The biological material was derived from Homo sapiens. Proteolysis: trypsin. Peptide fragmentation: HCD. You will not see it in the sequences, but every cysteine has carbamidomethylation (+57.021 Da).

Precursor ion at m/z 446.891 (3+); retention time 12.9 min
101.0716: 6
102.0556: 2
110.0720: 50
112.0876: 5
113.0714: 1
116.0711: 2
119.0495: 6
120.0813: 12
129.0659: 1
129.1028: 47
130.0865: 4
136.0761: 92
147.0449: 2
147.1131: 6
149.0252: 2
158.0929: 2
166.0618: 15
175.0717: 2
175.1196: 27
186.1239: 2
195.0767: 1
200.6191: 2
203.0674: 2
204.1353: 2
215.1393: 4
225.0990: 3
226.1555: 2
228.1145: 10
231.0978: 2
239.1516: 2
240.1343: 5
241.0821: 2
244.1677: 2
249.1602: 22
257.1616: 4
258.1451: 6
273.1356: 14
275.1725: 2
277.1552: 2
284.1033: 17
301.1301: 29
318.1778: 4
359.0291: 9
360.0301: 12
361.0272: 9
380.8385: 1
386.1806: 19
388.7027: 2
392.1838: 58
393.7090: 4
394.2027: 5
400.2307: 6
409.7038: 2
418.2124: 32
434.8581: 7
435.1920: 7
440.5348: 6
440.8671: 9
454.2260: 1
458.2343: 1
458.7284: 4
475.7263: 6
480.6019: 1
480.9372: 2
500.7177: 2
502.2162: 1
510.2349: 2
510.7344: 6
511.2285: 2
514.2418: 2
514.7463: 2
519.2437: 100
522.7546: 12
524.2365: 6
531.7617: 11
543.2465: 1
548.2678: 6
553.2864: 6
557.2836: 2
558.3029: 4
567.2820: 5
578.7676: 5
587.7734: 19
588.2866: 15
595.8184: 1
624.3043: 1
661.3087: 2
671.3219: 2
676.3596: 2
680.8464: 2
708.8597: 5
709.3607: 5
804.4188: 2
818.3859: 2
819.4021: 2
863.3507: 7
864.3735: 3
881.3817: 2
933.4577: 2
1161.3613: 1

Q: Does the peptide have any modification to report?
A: None to report.

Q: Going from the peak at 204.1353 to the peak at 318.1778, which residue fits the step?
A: Between the peaks lies a gap of 114.0425, matching asparagine (N), for which the residue mass is 114.0429.

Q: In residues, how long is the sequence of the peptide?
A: It contains 11 residues.

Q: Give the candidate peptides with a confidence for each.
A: YLEEQKTENGK (99%)

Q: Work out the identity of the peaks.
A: {"136.0761": "Y immonium", "129.1028": "y1-H2O", "249.1602": "a2", "587.7734": "b10-H2O^2", "522.7546": "y9-H2O^2", "531.7617": "y9^2", "147.1131": "y1", "548.2678": "y5", "101.0716": "Q immonium", "394.2027": "y7-NH3^2", "458.7284": "y8-NH3^2", "130.0865": "y1-NH3", "393.7090": "y7-H2O^2", "318.1778": "y3", "676.3596": "y6", "102.0556": "E immonium", "204.1353": "y2", "933.4577": "y8", "186.1239": "y2-H2O", "277.1552": "b2", "804.4188": "y7", "458.2343": "y8-H2O^2"}

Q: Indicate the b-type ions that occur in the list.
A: b2.

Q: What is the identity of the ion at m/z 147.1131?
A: Ion: y1. m/z: 147.1131. Corresponds to the last residue (K), charge 1+.

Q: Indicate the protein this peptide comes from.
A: Thyroid hormone receptor-associated protein 3 (THRAP3, Q9Y2W1), residues 348 to 358.

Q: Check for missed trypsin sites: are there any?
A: 1 left uncut: after K6.